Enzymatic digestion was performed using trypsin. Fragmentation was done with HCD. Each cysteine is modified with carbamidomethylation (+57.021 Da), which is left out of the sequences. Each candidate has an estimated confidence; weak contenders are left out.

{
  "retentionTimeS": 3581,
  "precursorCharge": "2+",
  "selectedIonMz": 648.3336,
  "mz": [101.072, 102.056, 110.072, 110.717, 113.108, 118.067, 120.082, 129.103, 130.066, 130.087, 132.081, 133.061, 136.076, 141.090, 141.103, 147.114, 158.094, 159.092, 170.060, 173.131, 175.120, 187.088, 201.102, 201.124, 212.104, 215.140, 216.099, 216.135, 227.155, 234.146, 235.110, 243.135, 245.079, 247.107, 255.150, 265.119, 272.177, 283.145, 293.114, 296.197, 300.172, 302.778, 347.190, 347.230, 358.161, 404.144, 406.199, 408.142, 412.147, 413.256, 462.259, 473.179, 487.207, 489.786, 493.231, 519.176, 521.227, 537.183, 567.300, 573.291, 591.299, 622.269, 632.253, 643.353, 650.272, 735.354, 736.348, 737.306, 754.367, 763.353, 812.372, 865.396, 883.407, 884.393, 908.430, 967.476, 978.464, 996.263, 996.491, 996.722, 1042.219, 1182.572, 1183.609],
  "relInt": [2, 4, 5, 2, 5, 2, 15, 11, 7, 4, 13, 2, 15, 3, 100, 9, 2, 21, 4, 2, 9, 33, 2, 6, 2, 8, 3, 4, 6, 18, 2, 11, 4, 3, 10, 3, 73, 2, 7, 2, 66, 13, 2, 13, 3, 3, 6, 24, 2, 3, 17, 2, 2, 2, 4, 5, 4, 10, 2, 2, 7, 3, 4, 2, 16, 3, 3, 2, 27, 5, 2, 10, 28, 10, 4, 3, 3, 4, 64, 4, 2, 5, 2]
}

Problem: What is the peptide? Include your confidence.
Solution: LWLEYEDISK - 99%

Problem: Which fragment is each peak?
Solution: 102.06 imm E; 129.10 y1-H2O; 130.09 y1-NH3; 136.08 imm Y; 147.11 y1; 159.09 imm W; 173.13 internal-IS-CO; 201.12 internal-IS; 215.14 internal-LE-CO; 216.14 y2-H2O; 234.15 y2; 243.14 internal-LE; 245.08 internal-ED; 265.12 internal-EY-CO; 272.18 a2; 293.11 internal-EY; 300.17 b2; 347.23 y3; 358.16 internal-EDI; 406.20 internal-LEY; 408.14 internal-YED; 413.26 b3; 462.26 y4; 521.23 internal-YEDI; 537.18 internal-EYED; 573.29 y5-H2O; 591.30 y5; 736.35 y6-H2O; 754.37 y6; 865.40 y7-H2O; 883.41 y7; 996.49 y8; 1182.57 y9

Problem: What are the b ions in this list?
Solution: b2 and b3.